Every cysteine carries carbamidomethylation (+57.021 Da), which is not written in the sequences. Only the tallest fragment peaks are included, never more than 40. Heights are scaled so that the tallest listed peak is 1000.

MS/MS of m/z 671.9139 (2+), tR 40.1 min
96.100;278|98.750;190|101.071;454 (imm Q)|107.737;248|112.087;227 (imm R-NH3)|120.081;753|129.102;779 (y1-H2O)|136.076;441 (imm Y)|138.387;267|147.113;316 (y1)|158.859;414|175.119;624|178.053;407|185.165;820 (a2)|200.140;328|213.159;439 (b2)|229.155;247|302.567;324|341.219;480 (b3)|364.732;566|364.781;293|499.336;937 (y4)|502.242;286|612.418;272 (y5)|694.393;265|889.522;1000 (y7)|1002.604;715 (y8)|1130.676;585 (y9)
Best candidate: IVQLNYIPVRK (prob. 99%)
Modifications: none; Theoretical neutral mass: 1341.8133 Da; Explained intensity: 58%; Bond coverage: 6 of 10

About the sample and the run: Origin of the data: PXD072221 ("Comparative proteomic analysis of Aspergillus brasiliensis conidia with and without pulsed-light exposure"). In terms of species, the sample is from Aspergillus brasiliensis CBS 101740. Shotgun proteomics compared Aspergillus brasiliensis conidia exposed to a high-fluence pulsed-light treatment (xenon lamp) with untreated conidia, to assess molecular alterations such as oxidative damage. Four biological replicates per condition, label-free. Proteins briefly migrated in SDS-PAGE, excised as a single band, cysteines alkylated, trypsin digested; label-free LC-MS/MS on a Q Exactive HF. Recorded for this sample: strain: CBS 101740; material: conidia; treatment: pulsed light; dose: 1.24 J/cm2. Peptides were produced with trypsin as the protease. The mass spectrometer used for acquisition was Q Exactive HF.